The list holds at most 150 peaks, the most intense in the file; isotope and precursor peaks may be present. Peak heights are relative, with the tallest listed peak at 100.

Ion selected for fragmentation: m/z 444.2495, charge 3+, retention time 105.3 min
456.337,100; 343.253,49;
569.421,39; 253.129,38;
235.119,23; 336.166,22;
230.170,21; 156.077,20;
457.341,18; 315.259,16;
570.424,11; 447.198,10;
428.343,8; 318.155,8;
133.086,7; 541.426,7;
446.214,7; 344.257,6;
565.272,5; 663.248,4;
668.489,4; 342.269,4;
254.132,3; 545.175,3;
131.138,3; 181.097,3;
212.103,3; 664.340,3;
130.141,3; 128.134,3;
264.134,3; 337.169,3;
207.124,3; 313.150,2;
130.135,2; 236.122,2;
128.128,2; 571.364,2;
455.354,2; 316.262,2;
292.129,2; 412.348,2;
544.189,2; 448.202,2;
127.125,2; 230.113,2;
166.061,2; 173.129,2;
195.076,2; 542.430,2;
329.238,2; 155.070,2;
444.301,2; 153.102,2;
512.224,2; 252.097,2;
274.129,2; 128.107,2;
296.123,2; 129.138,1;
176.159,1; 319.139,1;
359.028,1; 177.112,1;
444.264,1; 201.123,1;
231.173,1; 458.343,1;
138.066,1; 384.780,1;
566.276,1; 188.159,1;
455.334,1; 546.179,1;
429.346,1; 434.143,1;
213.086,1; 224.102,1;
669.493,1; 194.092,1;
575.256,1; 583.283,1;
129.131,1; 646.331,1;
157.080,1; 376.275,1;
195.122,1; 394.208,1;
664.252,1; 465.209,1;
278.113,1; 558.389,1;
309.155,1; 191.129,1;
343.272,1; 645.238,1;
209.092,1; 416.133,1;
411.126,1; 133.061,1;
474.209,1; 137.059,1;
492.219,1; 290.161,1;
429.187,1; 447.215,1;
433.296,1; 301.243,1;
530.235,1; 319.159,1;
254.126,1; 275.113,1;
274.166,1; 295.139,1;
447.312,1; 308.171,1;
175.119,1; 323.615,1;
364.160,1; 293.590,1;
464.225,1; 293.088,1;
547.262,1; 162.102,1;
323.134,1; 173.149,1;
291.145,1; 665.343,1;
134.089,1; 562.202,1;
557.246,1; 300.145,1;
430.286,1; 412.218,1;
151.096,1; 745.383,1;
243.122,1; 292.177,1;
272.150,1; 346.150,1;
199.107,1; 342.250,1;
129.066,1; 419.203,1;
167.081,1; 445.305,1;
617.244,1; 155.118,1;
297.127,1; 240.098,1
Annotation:
156.077,y1
253.129,y2
434.143,y3
562.202,y4
663.248,y5
343.253,b1
456.337,b2
569.421,b3
668.489,b4
138.066,y1-18
235.119,y2-18
336.166,y3-98
416.133,y3-18
464.225,y4-98
544.189,y4-18
545.175,y4-17
565.272,y5-98
645.238,y5-18
323.615,y5-17^2
664.340,y6-98
315.259,a1
428.343,a2
541.426,a3
173.129,internal VT-28
201.123,internal VT
212.103,internal TQ-18
230.113,internal TQ
411.126,internal TQT(ph)
230.170,tag ion
127.125,reporter
128.128,reporter
128.134,reporter
129.131,reporter
129.138,reporter
130.135,reporter
130.141,reporter
131.138,reporter
157.080,y1 isotope
231.173,tag ion isotope
236.122,y2-18 isotope
254.132,y2 isotope
316.262,a1 isotope
337.169,y3-98 isotope
344.257,b1 isotope
429.346,a2 isotope
457.341,b2 isotope
458.343,b2 2nd isotope
542.430,a3 isotope
546.179,y4-17 isotope
566.276,y5-98 isotope
570.424,b3 isotope
664.252,y5 isotope
665.343,y6-98 isotope
669.493,b4 isotope
Best hit: (tmt)-ILIVTQT(ph)PH [very strong]
Modified residues: a TMT 6/10/11-plex tag on the N-terminus and phosphorylation on T7
Chemical formula: C55[13C]4H101N13[15N]O18P
Theoretical neutral mass: 1329.7260 Da
Source protein: La-related protein 1 (LARP1, Q6PKG0)
Protein positions: 643-651
Organism: Homo sapiens
Specificity: one end was not made by the enzyme

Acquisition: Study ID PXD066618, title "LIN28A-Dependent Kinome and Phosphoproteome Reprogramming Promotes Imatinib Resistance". The sample was sourced from Homo sapiens. The study compares the proteome and phosphoproteome of the K562 chronic myeloid leukemia cell line with an imatinib-resistant derivative (ImR), cultured with or without imatinib, to find mediators of tyrosine kinase inhibitor resistance. Further TMT plexes compare ImR cells with LIN28A shRNA knockdown against scrambled control, and K562 cells overexpressing LIN28A against empty vector. Each run is a high-pH fraction of one multiplexed TMT-11plex pool, so conditions are mixed within each run. Sample details: material: cells; medium: IMDM with GlutaMAX and 10% fetal bovine serum; extract: pSer/pThr phosphopeptides (Ti4+-IMAC). The proteins were cleaved with trypsin. For these measurements the instrument was Q Exactive Plus and fragmentation was done by HCD.